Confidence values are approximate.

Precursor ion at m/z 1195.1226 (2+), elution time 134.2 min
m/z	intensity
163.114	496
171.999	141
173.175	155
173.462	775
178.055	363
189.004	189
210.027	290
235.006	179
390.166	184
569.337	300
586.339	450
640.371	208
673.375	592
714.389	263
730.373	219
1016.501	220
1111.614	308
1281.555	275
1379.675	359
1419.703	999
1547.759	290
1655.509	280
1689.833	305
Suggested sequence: LSVSSLLAAGAPMSSSASVPNLSSR, probability 0.60
Observed mass: 2388.231 Da
Ions assigned: 673.375 = y6, 1419.703 = y14, 1547.759 = y16, 1689.833 = y18, 569.337 = b6-H2O

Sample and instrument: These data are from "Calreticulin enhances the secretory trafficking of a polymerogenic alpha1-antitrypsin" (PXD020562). Species sampled: Homo sapiens. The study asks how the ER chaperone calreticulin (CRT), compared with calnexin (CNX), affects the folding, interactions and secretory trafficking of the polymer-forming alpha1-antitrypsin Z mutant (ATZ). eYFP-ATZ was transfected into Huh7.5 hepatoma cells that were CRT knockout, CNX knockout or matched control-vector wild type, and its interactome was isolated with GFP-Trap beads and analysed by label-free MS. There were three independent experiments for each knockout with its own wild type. Experimental condition: strain: Huh7.5; material: hepatoma cells; treatment: transfected with eYFP-ATZ; extract: GFP-Trap pull-down of eYFP-ATZ. Digestion was done with trypsin. Ion dissociation was performed by HCD.